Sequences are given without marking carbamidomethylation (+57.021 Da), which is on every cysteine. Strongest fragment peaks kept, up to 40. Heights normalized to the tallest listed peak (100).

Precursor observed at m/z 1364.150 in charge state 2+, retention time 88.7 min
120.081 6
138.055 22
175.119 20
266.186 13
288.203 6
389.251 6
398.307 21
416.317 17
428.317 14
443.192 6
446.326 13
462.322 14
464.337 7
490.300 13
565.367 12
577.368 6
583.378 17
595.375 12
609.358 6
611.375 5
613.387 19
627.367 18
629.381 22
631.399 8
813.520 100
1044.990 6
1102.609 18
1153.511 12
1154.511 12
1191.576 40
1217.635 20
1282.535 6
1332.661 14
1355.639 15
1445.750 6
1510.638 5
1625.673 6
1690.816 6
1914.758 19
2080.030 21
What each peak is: y1 +R at 175.119; y2 +I at 288.203; y3 +T at 389.251; y4 +T at 490.300; y7 +PIL at 813.520; y10 +SSD at 1102.609; y11 +D at 1217.635; y12 +D at 1332.661; y13 +L at 1445.750; y18 2+ at 1044.990; y21 2+ +PPV at 1191.576; b4 at 443.192; b11 at 1282.535; b13 +LD at 1510.638; b14 +D at 1625.673; b17 +SSD at 1914.758; parent-NH3 2+ at 1355.639; imm. F at 120.081
Candidate: [-17.0265]-QSFPPVCTHNMLDDSSDPILTTIR [90%]
Calculated mass: 2726.2680 Da; Share of listed intensity explained: 51%; Bond coverage: 12 of 23; Precursor neutral mass: 2726.285 Da; Residues the ladder does not order: Q1-F3, P5-V6, C7-M11, S15-D17, P18-L20

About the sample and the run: Sample source (organism): Homo sapiens. The sample: material: kidney tissue; method: LC-MS/MS, Q Exactive HF. Digestion of the proteins employed trypsin. Fragmented using HCD.